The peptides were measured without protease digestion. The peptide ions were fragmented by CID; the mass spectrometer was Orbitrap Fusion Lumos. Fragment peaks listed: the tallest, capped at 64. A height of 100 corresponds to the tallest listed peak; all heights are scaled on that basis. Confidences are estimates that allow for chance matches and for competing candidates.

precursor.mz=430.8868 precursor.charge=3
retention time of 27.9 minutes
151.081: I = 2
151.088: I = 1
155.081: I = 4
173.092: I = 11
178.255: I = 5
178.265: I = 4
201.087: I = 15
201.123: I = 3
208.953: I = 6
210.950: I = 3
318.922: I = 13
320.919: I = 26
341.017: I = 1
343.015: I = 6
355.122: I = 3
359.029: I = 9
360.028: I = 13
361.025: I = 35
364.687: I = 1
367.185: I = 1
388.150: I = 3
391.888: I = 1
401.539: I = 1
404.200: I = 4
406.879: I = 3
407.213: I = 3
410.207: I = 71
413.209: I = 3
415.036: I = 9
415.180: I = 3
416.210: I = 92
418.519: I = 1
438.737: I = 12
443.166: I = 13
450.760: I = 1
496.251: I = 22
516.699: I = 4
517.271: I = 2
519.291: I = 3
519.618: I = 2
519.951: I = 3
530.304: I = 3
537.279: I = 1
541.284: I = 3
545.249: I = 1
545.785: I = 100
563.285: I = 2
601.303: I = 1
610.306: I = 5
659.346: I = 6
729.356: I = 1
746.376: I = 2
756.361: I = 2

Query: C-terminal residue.
Phenylalanine, F.

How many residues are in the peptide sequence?
The peptide has 11 residues.

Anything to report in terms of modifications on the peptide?
No, none.

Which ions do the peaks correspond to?
a2+ (173.092); b2+ (201.087); b4+ (415.180); y7++ (438.737); y8++ (496.251); y4+ (519.291); y9++ (545.785); b10++ (563.285); y10-H2O++ (601.303); y10++ (610.306)

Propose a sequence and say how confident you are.
- AEVDNRSPQKF - firm

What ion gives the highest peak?
m/z 545.785, ion y9++, the last 9 residues (VDNRSPQKF), charge 2+.